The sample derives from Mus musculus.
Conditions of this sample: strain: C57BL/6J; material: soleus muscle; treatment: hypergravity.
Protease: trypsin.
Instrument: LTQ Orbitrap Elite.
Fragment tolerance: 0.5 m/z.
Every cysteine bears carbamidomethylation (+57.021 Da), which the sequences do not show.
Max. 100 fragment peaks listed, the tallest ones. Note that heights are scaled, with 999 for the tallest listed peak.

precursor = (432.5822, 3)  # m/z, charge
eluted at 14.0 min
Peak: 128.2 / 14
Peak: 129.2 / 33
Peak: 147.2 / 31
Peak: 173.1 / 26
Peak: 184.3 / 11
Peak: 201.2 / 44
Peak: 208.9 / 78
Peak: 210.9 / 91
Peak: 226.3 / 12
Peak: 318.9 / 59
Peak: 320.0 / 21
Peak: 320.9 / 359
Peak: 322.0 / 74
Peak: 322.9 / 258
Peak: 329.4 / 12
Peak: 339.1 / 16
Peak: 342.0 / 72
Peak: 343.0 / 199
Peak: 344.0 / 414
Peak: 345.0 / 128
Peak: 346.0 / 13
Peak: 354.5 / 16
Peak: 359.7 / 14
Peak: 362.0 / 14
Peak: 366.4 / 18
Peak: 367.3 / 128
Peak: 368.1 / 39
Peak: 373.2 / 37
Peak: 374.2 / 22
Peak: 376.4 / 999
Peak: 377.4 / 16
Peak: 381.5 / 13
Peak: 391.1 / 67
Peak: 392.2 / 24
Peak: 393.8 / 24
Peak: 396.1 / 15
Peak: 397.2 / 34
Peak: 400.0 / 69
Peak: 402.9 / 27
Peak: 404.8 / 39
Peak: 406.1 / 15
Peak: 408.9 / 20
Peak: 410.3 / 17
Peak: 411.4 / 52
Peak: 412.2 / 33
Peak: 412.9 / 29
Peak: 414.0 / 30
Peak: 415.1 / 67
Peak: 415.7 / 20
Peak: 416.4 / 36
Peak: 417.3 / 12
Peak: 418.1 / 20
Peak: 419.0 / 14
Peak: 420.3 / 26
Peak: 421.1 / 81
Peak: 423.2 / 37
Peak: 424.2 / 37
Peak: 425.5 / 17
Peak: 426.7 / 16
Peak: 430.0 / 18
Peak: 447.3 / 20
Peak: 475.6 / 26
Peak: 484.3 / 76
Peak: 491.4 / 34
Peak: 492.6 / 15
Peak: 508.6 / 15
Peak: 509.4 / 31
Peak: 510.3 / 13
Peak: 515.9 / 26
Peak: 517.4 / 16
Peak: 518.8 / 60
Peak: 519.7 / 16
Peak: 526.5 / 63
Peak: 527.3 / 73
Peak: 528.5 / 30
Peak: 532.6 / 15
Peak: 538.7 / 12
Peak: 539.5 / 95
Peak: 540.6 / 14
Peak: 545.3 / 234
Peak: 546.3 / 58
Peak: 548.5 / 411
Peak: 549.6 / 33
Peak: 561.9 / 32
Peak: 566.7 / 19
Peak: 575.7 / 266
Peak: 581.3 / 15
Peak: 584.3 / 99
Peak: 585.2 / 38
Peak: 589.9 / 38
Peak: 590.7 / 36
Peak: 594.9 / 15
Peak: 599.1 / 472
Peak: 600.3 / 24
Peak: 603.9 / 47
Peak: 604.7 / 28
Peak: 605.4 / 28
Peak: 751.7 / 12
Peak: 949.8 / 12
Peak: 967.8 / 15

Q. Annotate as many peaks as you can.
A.
147.2,y1
397.2,y3
376.4,y6^2+
484.3,y8^2+
548.5,y9^2+
599.1,y10^2+
201.2,b2
545.3,b5
518.8,b9^2+
575.7,b10^2+
367.3,y6-18^2+
539.5,y9-18^2+
173.1,a2
546.3,b5 M+1

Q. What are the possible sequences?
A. VTKSEPKEHLK [0.99]

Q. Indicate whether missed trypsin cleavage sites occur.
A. The missed-cleavage count is 2, with no cut after K3 and K7.

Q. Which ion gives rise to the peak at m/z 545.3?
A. What appears at m/z 545.3 is b5, namely the first 5 residues (VTKSE), charge 1+.